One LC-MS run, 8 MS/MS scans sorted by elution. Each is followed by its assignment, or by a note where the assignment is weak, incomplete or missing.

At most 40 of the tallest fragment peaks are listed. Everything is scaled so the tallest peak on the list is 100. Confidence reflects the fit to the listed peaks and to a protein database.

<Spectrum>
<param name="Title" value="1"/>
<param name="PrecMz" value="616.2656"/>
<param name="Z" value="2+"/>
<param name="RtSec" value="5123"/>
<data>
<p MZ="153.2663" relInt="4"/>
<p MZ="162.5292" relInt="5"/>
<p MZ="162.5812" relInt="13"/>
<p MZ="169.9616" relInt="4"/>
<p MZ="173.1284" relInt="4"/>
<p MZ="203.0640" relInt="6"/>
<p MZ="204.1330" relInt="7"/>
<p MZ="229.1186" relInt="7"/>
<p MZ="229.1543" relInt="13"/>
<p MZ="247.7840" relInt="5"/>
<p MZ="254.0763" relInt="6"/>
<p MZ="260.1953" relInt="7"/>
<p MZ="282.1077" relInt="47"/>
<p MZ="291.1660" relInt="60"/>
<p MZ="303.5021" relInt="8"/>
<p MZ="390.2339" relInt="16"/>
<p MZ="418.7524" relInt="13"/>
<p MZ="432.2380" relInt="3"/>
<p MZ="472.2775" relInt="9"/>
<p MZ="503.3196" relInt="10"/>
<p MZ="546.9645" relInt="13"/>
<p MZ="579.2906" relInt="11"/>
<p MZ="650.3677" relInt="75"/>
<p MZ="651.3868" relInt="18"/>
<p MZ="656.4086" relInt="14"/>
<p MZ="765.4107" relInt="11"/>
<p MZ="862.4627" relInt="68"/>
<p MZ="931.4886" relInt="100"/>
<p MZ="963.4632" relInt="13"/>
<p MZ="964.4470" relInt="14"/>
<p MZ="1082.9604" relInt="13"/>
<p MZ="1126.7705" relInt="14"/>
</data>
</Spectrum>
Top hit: DSS[Phospho]PDFLVSGK
Reliability: probable
Calculated mass: 1230.5169 Da
Precursor neutral mass: 1230.517 Da
Residues whose order the peaks leave open: D1-S2, D5-F6, G10-K11
Annotated peaks: y2 +GK 204.1330; y3 +S 291.1660; y4 +V 390.2339; y5 +L 503.3196; y7 +DF 765.4107; y8 +P 862.4627; b2 +DS 203.0640; y9-98 931.4886

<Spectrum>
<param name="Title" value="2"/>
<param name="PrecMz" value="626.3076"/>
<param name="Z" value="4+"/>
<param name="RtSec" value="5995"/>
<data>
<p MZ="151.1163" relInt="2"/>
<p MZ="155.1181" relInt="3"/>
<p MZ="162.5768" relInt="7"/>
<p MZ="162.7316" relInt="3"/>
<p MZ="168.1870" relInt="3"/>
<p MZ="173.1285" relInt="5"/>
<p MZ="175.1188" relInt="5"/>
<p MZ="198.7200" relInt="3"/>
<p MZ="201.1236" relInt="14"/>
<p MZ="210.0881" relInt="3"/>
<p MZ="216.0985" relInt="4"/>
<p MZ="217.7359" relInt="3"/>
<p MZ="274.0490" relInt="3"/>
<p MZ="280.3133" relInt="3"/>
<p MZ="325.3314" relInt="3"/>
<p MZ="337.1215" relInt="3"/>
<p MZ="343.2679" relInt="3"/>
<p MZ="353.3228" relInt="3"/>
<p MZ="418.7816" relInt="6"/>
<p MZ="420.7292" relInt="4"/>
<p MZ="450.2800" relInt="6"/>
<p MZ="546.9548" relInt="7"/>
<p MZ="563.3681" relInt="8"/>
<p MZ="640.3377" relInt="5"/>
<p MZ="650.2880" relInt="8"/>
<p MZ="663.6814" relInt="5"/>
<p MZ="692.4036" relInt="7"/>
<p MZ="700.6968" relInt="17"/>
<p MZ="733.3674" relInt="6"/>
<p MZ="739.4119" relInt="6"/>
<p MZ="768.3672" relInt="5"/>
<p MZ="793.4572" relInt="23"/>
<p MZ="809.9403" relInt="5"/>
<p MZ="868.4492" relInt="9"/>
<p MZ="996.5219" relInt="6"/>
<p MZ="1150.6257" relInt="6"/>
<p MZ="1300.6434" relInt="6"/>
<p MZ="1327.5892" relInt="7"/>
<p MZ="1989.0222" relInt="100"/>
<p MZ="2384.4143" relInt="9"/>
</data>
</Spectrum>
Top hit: LSSQAS[Phospho]LEEAKQDELTEIFKR
Reliability: possible
Also possible: LSS[Phospho]QASLEEAKQDELTEIFKR [possible]
These differ only in where the modification sits.
Precursor neutral mass: 2501.201 Da
Annotated peaks (top candidate): y1 +R 175.1188; y3 +FK 450.2800; y4 +I 563.3681; y5 +E 692.4036; y6 +T 793.4572; y9 +DEL 1150.6257; y12^2 +AKQ 739.4119; y14^2 +EE 868.4492; b2 +LS 201.1236; y17-98 1989.0222; a2 173.1285; SQ internal 216.0985

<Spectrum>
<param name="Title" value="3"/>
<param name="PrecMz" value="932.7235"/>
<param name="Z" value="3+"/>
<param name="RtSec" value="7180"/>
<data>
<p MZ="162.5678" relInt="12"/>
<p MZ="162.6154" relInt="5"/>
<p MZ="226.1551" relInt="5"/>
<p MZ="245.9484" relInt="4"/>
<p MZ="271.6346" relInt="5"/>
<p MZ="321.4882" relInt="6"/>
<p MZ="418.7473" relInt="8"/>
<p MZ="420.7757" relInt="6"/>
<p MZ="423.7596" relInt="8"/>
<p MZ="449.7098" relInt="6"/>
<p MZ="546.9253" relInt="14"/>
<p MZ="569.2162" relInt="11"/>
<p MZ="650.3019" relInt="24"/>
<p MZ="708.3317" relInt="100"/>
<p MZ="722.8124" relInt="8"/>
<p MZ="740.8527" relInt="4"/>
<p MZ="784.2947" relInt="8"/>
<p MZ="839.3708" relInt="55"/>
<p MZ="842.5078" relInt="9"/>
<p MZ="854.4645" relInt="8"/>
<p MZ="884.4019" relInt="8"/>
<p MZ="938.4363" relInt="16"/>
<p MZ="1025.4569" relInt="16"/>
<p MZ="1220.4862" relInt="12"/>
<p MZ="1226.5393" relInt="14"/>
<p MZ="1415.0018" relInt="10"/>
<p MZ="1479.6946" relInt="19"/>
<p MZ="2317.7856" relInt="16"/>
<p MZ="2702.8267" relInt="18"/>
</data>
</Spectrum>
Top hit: S[Phospho]ETESALDSSETPGVSNSVMPDFSSR
Reliability: unlikely
Also possible: SETESALDSSET[Phospho]PGVSNSVMPDFSSR [unlikely]; SETES[Phospho]ALDSSETPGVSNSVMPDFSSR [unlikely]; SETESALDS[Phospho]SETPGVSNSVMPDFSSR [unlikely]
These differ only in where the modification sits.
Precursor neutral mass: 2795.149 Da
Annotated peaks (top candidate): y6 708.3317; y7 +M 839.3708; y8 +V 938.4363; y9 +S 1025.4569; y11 +SN 1226.5393; y14 +PGV 1479.6946

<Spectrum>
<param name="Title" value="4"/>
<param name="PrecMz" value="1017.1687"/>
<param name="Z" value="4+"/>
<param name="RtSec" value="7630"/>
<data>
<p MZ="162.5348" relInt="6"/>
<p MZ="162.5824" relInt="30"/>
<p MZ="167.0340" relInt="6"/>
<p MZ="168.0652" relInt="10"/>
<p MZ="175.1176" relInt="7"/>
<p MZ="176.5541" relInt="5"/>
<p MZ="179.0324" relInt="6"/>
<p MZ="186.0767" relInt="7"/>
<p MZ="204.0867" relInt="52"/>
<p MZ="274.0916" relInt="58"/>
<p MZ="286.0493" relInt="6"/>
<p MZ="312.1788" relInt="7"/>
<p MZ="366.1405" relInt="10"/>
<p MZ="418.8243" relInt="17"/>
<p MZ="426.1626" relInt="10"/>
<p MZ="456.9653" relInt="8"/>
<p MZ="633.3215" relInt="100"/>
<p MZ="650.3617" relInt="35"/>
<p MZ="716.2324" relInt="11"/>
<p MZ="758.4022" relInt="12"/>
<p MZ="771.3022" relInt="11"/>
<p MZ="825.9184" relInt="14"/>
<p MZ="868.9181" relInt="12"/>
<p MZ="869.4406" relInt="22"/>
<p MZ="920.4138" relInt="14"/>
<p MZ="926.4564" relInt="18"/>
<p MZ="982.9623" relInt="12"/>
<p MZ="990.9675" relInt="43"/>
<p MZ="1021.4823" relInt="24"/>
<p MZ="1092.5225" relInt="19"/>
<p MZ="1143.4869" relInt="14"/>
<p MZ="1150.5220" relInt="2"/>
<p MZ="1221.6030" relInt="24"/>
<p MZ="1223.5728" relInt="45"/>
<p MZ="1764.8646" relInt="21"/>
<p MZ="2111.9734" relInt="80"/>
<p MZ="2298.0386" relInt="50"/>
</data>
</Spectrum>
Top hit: KEEAS[Phospho]DEDEDTEYFDAMEDSPAFITVTATDPSHHR
Reliability: possible
Also possible: KEEASDEDEDTEY[Phospho]FDAMEDSPAFITVTATDPSHHR [unlikely]; KEEASDEDEDT[Phospho]EYFDAMEDSPAFITVTATDPSHHR [unlikely]
These differ only in where the modification sits.
Precursor neutral mass: 4064.646 Da
Annotated peaks (top candidate): y1 +R 175.1176; y2 +H 312.1788; y5 +PSH 633.3215; y9 1021.4823; y11 +TV 1221.6030; y17^2 926.4564; y18^2 +E 990.9675; y19 +M 2111.9734; y21 +DA 2298.0386; b7-98 771.3022; YFD internal 426.1626

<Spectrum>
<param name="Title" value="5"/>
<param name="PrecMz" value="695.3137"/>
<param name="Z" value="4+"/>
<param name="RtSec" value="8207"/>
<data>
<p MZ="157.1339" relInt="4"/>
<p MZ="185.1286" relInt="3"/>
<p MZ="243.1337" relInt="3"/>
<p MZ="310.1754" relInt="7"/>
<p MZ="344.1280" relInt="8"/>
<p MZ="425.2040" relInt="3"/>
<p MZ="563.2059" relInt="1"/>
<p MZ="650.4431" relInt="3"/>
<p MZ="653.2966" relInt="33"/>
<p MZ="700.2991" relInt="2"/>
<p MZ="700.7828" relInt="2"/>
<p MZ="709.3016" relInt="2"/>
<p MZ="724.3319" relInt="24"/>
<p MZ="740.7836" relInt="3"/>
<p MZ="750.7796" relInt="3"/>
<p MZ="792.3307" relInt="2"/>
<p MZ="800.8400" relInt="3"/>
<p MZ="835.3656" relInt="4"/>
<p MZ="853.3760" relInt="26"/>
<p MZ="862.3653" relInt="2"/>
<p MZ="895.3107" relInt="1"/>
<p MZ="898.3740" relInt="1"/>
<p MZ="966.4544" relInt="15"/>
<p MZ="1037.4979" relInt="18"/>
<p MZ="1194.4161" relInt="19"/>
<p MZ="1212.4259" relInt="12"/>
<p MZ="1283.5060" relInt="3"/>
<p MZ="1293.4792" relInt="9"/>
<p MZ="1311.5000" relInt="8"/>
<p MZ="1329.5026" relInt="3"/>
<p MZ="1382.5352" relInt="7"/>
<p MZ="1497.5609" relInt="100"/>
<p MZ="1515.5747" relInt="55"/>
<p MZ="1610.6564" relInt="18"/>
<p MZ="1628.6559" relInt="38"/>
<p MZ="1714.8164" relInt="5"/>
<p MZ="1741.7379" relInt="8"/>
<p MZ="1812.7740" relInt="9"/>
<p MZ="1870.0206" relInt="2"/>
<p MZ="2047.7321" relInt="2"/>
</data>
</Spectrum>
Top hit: EHS[Phospho]NEHVTESVADLLALEAPMDYK
Reliability: likely
Also possible: EHSNEHVT[Phospho]ESVADLLALEAPMDYK [unlikely]
These differ only in where the modification sits.
Precursor neutral mass: 2777.226 Da
Annotated peaks (top candidate): y2 +YK 310.1754; y3 +D 425.2040; y5 +PM 653.2966; y6 +A 724.3319; y7 +E 853.3760; y8 +L 966.4544; y9 +A 1037.4979; b11 1329.5026; b12^2 +A 700.7828; b13 +D 1515.5747; b14 +L 1628.6559; b15 +L 1741.7379; b16 +A 1812.7740; y7-18 835.3656; b7-18 895.3107; b9-18^2 563.2059; b10-18 1212.4259; b11-18 1311.5000; b12-18 1382.5352; b13-18 1497.5609; b13-98^2 709.3016; b14-18 1610.6564; b15-18^2 862.3653; b16-98 1714.8164; b16-17^2 898.3740; LA-28 internal 157.1339; LA internal 185.1286; LE internal 243.1337; PMD internal 344.1280

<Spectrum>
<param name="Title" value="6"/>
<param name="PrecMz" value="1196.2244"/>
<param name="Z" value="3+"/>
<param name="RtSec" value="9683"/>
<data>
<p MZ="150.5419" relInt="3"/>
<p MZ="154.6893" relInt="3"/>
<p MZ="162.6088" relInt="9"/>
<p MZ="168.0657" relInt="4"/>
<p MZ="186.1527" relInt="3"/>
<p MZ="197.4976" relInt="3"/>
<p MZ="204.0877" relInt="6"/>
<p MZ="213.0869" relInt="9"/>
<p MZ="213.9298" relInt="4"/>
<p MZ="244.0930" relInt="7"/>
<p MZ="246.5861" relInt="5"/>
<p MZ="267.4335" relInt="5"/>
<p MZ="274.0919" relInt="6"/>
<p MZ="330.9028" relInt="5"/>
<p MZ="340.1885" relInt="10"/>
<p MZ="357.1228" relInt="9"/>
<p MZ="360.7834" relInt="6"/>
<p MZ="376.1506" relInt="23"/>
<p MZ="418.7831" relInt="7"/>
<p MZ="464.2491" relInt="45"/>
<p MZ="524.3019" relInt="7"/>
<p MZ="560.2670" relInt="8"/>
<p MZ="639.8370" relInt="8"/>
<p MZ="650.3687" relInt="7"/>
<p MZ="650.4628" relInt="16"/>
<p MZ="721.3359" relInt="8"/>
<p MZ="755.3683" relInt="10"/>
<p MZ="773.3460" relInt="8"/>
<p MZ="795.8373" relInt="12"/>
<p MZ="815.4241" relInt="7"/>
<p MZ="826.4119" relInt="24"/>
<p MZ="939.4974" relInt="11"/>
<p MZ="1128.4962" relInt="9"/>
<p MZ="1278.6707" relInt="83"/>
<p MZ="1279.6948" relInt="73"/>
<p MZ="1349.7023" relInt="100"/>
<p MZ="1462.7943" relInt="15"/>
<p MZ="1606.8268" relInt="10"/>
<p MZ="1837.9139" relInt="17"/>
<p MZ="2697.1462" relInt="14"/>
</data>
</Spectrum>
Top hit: ENMVEGITTKTFC[Carbamidomethyl]GT[Phospho]PDYIAPEIIAYQPYGK
Reliability: possible
Also possible: ENMVEGITTKT[Phospho]FC[Carbamidomethyl]GTPDYIAPEIIAYQPYGK [unlikely]; ENMVEGITT[Phospho]KTFC[Carbamidomethyl]GTPDYIAPEIIAYQPYGK [unlikely]; ENMVEGIT[Phospho]TKTFC[Carbamidomethyl]GTPDYIAPEIIAYQPYGK [unlikely]
These differ only in where the modification sits.
Precursor neutral mass: 3585.651 Da
Annotated peaks (top candidate): y4 464.2491; y6 +YQ 755.3683; y7 +A 826.4119; y8 +I 939.4974; y11 +PEI 1278.6707; y11^2 639.8370; y12 +A 1349.7023; y13 +I 1462.7943; y16 +PDY 1837.9139; b2 +EN 244.0930; b7 773.3460; b3-18 357.1228; PD internal 213.0869; PEI internal 340.1885; PDY internal 376.1506; PDYIA internal 560.2670

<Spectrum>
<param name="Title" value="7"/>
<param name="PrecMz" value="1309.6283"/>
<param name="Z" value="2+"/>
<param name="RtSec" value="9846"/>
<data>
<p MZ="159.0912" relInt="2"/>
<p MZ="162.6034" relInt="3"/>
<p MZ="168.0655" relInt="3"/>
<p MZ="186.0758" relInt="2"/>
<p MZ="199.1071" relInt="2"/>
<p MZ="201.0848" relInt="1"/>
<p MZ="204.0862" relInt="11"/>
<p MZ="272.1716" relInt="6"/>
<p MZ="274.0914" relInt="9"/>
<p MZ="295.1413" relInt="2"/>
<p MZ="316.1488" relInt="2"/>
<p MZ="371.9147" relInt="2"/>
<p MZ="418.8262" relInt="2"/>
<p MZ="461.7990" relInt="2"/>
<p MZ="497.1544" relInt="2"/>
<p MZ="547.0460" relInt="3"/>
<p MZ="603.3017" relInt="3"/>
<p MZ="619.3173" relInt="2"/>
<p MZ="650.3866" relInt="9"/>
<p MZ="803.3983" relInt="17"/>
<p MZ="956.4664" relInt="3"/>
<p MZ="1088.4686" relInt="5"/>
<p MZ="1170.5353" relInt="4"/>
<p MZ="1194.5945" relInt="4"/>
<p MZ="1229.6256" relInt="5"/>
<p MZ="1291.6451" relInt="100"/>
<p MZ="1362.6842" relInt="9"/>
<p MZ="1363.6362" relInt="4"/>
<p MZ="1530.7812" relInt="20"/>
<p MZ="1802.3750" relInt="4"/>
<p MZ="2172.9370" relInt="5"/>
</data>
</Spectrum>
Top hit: LPS[Phospho]PQNSGLNPAAPPFFPSFAEPR
Reliability: likely
Also possible: LPSPQNS[Phospho]GLNPAAPPFFPSFAEPR [unlikely]
These differ only in where the modification sits.
Precursor neutral mass: 2617.242 Da
Annotated peaks (top candidate): y2 +PR 272.1716; y5 +FAE 619.3173; y7 +PS 803.3983; y10 +PFF 1194.5945; y11 +P 1291.6451; y12 +A 1362.6842; y14 +PA 1530.7812; b10 1088.4686; b13-98 1229.6256; AE internal 201.0848; FF internal 295.1413

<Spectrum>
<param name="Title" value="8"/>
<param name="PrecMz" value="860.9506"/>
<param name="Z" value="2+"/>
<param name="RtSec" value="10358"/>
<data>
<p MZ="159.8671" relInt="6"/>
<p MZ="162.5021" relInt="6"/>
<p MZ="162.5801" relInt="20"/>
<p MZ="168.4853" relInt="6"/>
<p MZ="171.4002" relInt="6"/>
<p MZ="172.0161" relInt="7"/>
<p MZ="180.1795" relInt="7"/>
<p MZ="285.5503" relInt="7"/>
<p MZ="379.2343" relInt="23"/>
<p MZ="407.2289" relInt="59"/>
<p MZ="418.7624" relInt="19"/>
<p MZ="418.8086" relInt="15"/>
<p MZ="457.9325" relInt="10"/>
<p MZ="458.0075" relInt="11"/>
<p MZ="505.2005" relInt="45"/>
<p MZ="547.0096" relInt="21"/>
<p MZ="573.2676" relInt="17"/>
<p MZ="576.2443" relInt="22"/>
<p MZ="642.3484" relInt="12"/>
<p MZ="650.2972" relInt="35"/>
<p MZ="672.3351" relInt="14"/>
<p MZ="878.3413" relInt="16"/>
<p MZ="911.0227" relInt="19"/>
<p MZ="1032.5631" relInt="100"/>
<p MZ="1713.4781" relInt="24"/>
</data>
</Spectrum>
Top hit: [Gln->pyro-Glu]-QLS[Phospho]IALPQEFAVLTK
Reliability: possible
Precursor neutral mass: 1719.887 Da
Annotated peaks: y9 1032.5631; b4 505.2005; b5 +A 576.2443; b4-98 407.2289; PQEFA internal 573.2676; PQEFAV internal 672.3351

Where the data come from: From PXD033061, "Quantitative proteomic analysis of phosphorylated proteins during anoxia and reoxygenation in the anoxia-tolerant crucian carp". The sample originates from Carassius carassius. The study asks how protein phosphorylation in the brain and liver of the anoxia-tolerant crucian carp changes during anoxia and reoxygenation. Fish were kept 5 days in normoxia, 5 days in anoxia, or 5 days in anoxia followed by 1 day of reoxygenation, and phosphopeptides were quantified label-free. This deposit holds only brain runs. Experimental condition: material: brain; extract: phosphopeptides (TiO2 enrichment). Proteins were subjected to digestion with trypsin. For these measurements the instrument was Q Exactive.